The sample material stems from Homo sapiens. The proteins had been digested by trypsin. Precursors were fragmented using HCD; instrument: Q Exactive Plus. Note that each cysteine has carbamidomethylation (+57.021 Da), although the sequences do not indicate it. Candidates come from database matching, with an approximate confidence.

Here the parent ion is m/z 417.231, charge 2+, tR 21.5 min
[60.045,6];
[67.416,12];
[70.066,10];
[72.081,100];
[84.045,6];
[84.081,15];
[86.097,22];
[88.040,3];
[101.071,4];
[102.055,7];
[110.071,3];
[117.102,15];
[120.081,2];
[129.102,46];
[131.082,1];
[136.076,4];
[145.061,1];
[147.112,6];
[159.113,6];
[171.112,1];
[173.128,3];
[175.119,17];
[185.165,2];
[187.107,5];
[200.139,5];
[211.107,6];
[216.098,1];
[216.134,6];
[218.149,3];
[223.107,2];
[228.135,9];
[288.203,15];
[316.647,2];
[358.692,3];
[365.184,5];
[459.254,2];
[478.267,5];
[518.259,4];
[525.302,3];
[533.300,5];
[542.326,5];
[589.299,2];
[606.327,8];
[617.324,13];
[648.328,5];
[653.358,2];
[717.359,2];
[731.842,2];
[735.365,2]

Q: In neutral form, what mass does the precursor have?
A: 832.447 Da, i.e. (m/z − 1.00728) × 2.

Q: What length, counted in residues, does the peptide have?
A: The peptide has 7 residues.

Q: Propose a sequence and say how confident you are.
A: VQQLM[Oxidation]AK (99%)

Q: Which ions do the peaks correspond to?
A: immonium V 72.081 | immonium Q-NH3 84.045 | immonium K-NH3 84.081 | immonium L/I 86.097 | immonium Q 101.071 | y1-H2O 129.102 | y1 147.112 | a2 200.139 | b2-NH3 211.107 | y2 218.149 | b2 228.135 | y3 365.184 | y4 478.267 | y5-CH4SO 542.326 | y5-NH3 589.299 | y5 606.327 | y6-NH3 717.359

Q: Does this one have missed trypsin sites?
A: There are none.